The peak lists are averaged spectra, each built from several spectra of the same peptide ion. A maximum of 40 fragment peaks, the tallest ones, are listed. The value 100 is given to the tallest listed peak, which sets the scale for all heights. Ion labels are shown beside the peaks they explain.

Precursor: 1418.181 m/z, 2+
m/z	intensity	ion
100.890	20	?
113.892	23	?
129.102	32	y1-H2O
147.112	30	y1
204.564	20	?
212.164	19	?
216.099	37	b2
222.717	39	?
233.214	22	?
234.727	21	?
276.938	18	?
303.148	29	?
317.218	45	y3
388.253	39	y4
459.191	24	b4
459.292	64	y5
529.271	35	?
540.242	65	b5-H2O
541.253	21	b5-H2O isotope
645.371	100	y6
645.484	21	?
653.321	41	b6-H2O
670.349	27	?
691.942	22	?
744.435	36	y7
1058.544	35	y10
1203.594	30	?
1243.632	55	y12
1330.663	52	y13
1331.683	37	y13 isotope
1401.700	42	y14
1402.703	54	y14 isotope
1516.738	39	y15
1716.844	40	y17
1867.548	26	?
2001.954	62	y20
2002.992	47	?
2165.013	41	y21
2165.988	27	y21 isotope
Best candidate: TNDQVIYGNNSLN[Deamidated]ASGQNAEVWAAGLK (0.95)
Mods: deamidation on N13 | Elemental formula: C121H187N35O44 | Intensity explained: 71% | Order not shown by the fragments: T1-N2, D3-Q4, V5-I6, G8-N10, S11-L12, G16-Q17, N18-E20, G25-L26

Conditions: Sample organism: Escherichia coli. Fragmented using HCD.